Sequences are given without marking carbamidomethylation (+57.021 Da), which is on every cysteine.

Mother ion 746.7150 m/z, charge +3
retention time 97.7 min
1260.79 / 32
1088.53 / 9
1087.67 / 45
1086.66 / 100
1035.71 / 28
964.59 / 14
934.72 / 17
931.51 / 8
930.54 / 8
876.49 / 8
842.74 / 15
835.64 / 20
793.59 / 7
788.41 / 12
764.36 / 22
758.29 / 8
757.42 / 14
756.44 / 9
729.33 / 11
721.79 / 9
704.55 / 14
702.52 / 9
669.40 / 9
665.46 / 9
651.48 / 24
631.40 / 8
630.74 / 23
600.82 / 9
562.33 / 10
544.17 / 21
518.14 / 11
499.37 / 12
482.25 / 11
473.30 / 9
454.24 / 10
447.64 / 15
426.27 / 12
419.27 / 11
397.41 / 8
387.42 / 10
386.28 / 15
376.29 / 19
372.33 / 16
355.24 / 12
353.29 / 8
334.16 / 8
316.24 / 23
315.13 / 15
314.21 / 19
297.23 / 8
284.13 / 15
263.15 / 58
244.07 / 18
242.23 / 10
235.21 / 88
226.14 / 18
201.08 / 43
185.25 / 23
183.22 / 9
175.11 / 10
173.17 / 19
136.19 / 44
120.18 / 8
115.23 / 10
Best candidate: AEIFSDPAM(+15.99)PQAEALSYLLR
P(correct): 0.90
Alternatives: nothing close
Modifications: oxidation on M9
Theoretical neutral mass: 2237.1038 Da
Backbone bonds with an ion: 10 of 19
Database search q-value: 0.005
Peak annotations:
1260.79 / 32 (y11)
1088.53 / 9 (n/a)
1087.67 / 45 (n/a)
1086.66 / 100 (n/a)
1035.71 / 28 (y9)
964.59 / 14 (y8)
934.72 / 17 (n/a)
931.51 / 8 (n/a)
930.54 / 8 (n/a)
876.49 / 8 (n/a)
842.74 / 15 (n/a)
835.64 / 20 (y7)
793.59 / 7 (n/a)
788.41 / 12 (y14(2+))
764.36 / 22 (n/a)
758.29 / 8 (n/a)
757.42 / 14 (n/a)
756.44 / 9 (n/a)
729.33 / 11 (n/a)
721.79 / 9 (n/a)
704.55 / 14 (y12(2+))
702.52 / 9 (b13(2+))
669.40 / 9 (n/a)
665.46 / 9 (n/a)
651.48 / 24 (y5)
631.40 / 8 (n/a)
630.74 / 23 (n/a)
600.82 / 9 (n/a)
562.33 / 10 (n/a)
544.17 / 21 (n/a)
518.14 / 11 (n/a)
499.37 / 12 (n/a)
482.25 / 11 (n/a)
473.30 / 9 (n/a)
454.24 / 10 (n/a)
447.64 / 15 (n/a)
426.27 / 12 (n/a)
419.27 / 11 (n/a)
397.41 / 8 (n/a)
387.42 / 10 (n/a)
386.28 / 15 (n/a)
376.29 / 19 (n/a)
372.33 / 16 (n/a)
355.24 / 12 (n/a)
353.29 / 8 (n/a)
334.16 / 8 (n/a)
316.24 / 23 (n/a)
315.13 / 15 (n/a)
314.21 / 19 (b3)
297.23 / 8 (b3-NH3)
284.13 / 15 (n/a)
263.15 / 58 (n/a)
244.07 / 18 (n/a)
242.23 / 10 (n/a)
235.21 / 88 (n/a)
226.14 / 18 (n/a)
201.08 / 43 (b2)
185.25 / 23 (n/a)
183.22 / 9 (n/a)
175.11 / 10 (y1)
173.17 / 19 (a2)
136.19 / 44 (immonium Y)
120.18 / 8 (immonium F)
115.23 / 10 (n/a)

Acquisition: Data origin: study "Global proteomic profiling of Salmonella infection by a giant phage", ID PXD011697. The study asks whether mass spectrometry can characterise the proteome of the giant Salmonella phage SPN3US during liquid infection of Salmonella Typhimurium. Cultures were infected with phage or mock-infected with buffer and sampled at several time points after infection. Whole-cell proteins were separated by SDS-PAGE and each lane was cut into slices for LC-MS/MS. Recorded for this sample: organism: Salmonella enterica serovar Typhimurium; material: cells; medium: M9CA medium with glucose. The proteins underwent trypsin digestion. Spectra were acquired on Orbitrap Fusion Lumos. MS2 resolution: low (0.5 m/z tolerance).